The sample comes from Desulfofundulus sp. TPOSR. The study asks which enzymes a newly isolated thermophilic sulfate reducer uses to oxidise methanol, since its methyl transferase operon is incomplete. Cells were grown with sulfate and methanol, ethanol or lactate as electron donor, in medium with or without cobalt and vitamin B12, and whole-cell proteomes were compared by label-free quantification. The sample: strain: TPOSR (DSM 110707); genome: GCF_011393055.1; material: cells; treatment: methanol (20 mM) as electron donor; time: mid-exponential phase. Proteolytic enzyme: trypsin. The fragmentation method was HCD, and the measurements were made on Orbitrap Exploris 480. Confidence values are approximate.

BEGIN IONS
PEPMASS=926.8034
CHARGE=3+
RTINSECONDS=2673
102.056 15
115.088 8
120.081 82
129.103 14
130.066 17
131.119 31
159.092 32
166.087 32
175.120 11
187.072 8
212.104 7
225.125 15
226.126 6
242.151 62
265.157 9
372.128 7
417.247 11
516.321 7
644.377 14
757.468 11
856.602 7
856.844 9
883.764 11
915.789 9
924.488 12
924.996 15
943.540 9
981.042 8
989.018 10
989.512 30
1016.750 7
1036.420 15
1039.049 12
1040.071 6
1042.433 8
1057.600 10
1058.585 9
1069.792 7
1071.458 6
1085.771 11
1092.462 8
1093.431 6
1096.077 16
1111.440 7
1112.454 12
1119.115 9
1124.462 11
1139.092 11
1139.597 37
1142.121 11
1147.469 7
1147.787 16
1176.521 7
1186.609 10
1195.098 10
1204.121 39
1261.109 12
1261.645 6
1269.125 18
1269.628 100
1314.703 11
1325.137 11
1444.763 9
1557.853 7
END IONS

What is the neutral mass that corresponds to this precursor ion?
Mass (neutral) 2777.388 Da, computed as (m/z − 1.00728) × 3.

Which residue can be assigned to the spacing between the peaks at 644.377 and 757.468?
Gap of 113.091 observed, consistent with residue mass 113.084 for leucine or isoleucine (L/I).

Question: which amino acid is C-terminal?
The residue is arginine (R).

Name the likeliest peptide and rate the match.
LQMESNVEGSFLEKENWLQVLER, probability 0.99

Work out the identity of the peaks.
102.056 = E immonium, 120.081 = F immonium, 159.092 = W immonium, 175.120 = y1, 225.125 = b2-NH3, 242.151 = b2, 417.247 = y3, 516.321 = y4, 644.377 = y5, 757.468 = y6, 924.488 = y15²⁺, 924.996 = y15²⁺ isotope, 943.540 = y7, 989.018 = y16²⁺, 1139.092 = y19²⁺, 1186.609 = y9, 1195.098 = y20-NH3²⁺, 1269.125 = y21²⁺, 1314.703 = y10

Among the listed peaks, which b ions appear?
b2.

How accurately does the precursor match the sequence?
Taking 926.7971 as the calculated m/z, the error equals +6.8 ppm.

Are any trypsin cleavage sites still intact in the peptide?
The chain stayed uncut after K14, which makes 1.

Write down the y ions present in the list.
y1, y3, y4, y5, y6, y7, y9, y10, y15, y16, y19 and y21.